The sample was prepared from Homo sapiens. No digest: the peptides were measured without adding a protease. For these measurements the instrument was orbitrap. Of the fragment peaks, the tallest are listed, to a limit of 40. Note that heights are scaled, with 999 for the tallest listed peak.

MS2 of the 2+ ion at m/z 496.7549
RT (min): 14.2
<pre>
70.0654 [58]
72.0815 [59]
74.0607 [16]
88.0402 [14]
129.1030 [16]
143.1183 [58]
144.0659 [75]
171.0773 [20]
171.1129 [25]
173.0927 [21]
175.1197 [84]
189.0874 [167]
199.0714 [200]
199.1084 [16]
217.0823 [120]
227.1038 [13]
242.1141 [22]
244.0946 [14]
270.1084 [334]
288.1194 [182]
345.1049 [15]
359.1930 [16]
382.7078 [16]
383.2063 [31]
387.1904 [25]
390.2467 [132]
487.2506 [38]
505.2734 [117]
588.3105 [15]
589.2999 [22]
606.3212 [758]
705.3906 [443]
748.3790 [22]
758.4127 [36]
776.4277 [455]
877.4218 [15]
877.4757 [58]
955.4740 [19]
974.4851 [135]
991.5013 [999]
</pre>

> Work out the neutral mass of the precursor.
Neutral mass = 2 × (m/z − 1.00728) = 991.495 Da.

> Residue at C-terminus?
The residue is arginine (R).

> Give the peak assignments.
y_1 (175.12), y_3 (390.25), y_4 (505.27), y_5 (606.32), y_6 (705.39), y_7 (776.43), y_8 (877.48), b_2 (217.08), b_3 (288.12), b_4 (387.19), y_5-18 (588.31), y_5-17 (589.30), y_7-18 (758.41), b_2-18 (199.07), b_3-18 (270.11), a_1 (88.04), a_2 (189.09), a_4 (359.19), internal AV-28 (143.12), internal AV (171.11), internal TA (173.09), immonium V (72.08), immonium T (74.06)

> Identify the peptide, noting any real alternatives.
#1 DTAVTDSKR (prob. 99%)

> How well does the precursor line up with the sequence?
The computed m/z is 496.7540; the error is therefore +1.8 ppm.

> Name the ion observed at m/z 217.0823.
mz=217.0823; ion=b_2; description=the first 2 residues (DT), charge 1+